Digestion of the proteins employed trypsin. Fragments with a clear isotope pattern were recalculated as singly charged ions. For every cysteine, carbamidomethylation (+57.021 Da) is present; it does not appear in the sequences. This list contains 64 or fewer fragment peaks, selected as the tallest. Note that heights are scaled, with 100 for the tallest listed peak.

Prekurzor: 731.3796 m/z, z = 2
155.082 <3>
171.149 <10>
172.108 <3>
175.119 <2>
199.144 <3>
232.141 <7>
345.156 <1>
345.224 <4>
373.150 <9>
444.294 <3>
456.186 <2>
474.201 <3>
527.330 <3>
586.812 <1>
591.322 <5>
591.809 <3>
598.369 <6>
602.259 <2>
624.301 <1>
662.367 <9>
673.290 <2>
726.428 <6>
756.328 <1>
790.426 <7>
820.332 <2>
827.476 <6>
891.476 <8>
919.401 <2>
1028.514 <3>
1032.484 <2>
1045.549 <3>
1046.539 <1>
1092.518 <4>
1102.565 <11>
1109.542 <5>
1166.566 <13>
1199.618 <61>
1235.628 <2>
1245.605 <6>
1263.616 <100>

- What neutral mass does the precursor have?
  The m/z less the proton mass (1.00728), all multiplied by 2, is 1460.745 Da.

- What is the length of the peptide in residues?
  13 amino acid residues.

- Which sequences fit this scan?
  VVPGW(+31.99)TQAM(+15.99)VIGR
Confidence: 0.90

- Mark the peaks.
  PG internal	155.082
a2	171.149
y1	175.119
b2	199.144
y2	232.141
y3	345.224
PGW(+31.99) internal	373.150
y4	444.294
PGW(+31.99)T internal	474.201
y5-CH4SO	527.330
y6-CH4SO	598.369
PGW(+31.99)TQ internal	602.259
y6	662.367
PGW(+31.99)TQA internal	673.290
y7-CH4SO	726.428
y7	790.426
y8-CH4SO	827.476
y8	891.476
y9-CH4SO	1045.549
y9-NH3	1092.518
y10-CH4SO	1102.565
y9	1109.542
y10	1166.566
y11-CH4SO	1199.618
y11-H2O	1245.605
y11	1263.616